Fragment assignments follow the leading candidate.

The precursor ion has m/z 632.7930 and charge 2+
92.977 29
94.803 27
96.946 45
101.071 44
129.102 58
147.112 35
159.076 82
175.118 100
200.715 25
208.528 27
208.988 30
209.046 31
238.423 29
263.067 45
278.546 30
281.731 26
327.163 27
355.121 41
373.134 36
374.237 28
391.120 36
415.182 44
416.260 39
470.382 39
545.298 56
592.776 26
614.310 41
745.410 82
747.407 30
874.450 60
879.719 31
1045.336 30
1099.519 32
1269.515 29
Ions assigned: Imm-Q = 101.071, y1 = 175.118, b2 = 263.067, internal DQE-18 = 355.121, internal DQE = 373.134, b3 = 391.120, y3 = 416.260, y4 = 545.298, y6 = 745.410, y7 = 874.450, y9-18 = 1099.519
Matches:
* M[Oxidation]DQESLEQIR (0.99)
Mods: oxidation on M1 | Elemental formula: C50H85N15O21S | Calculated monoisotopic mass: 1263.5765 Da | Mass error: -4.0 ppm | Explained intensity: 42% | Backbone bonds with an ion: 6 of 9 | Source protein: Uncharacterized protein (NITMOv2_4420, A0A0K2GIM0) | Position in protein: 1-10

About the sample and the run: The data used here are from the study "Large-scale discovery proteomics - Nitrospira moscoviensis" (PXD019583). The sample was sourced from Nitrospira moscoviensis. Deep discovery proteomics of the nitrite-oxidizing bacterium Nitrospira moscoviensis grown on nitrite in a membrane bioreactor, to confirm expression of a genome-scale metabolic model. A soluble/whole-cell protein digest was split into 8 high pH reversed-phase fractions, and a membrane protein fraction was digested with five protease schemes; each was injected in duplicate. The sample: run type: fraction series; strain: M-1; genome: NZ_CP011801.1; material: cells; medium: NOB mineral salts medium with nitrite; setting: membrane bioreactor, steady state; extract: soluble protein fraction, high pH reversed-phase fractionated; fraction: high pH fraction 1. Protein cleavage by trypsin. Instrument used: Q Exactive.